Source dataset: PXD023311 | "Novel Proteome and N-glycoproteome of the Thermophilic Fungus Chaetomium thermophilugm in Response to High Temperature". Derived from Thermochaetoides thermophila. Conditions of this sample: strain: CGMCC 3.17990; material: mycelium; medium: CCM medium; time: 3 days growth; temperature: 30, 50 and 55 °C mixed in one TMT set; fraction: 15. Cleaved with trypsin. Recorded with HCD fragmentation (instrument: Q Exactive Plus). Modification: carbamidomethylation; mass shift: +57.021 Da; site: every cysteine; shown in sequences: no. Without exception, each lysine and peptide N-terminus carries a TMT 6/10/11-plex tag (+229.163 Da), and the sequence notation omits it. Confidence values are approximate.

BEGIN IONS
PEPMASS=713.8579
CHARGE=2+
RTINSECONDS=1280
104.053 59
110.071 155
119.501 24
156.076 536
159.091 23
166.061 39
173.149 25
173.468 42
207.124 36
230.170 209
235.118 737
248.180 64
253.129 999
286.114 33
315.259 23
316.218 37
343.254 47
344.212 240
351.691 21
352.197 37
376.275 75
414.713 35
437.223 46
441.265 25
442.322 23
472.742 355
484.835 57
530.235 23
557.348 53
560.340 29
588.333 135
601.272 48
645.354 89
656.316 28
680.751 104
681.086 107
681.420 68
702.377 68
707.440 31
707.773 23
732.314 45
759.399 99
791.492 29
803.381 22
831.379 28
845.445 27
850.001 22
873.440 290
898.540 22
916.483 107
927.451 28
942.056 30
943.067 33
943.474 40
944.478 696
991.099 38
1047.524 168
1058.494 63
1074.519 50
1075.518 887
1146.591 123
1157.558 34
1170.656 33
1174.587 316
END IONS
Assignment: NPFGGGNAMVPH (99%)
Modifications: only the fixed ones | Calculated mass: 1425.7026 Da | Precursor mass error: -1.0 ppm | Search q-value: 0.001 | Source protein: Formate dehydrogenase (FDH, G0SGU4) | Protein positions: 301-312 | Protein's organism: Chaetomium thermophilum | Observed mass: 1425.701 Da | Peptide ends: one end was not made by the enzyme | Residues the ladder does not order: none
Fragment matches:
y2: 253.129
b9: 1075.518
y2-H2O: 235.118
b8: 944.478
y1: 156.076
b10: 1174.587
b7: 873.440
b1: 344.212
tag ion: 230.170
a9: 1047.524
imm. H: 110.071
b3: 588.333
a10: 1146.591
a8: 916.483
b6: 759.399
b4: 645.354
b5: 702.377
b9-NH3: 1058.494
imm. M: 104.053
a1: 316.218
y3: 352.197
b10-NH3: 1157.558
int(GGGN): 286.114
a3: 560.340
b8-NH3: 927.451
a7: 845.445
b2: 441.265
int(PFGGGN): 530.235